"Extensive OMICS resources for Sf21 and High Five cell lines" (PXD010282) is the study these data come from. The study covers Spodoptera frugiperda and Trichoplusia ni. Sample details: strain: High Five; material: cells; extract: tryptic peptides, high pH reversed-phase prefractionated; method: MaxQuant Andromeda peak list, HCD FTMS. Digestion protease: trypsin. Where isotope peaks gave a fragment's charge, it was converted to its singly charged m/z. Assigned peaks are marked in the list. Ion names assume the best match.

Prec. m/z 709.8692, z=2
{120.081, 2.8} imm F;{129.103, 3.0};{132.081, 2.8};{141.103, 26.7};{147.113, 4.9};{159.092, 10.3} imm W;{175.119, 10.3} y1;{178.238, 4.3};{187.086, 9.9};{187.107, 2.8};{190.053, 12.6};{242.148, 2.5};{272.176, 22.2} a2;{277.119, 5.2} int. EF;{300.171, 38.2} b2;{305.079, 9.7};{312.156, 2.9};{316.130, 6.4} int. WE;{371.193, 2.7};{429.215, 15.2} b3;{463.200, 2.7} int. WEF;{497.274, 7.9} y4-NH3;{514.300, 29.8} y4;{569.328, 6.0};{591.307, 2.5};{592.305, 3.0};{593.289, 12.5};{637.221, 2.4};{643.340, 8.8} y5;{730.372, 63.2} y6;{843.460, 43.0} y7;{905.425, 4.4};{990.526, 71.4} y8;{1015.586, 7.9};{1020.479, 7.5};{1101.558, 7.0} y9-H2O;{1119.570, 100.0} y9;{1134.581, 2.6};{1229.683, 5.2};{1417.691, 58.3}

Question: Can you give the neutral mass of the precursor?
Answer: 1417.724 Da [(m/z − 1.00728) × 2].

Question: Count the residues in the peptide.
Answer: 11 residues long.

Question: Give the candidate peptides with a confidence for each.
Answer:
1) LWEFISEPLER [99%]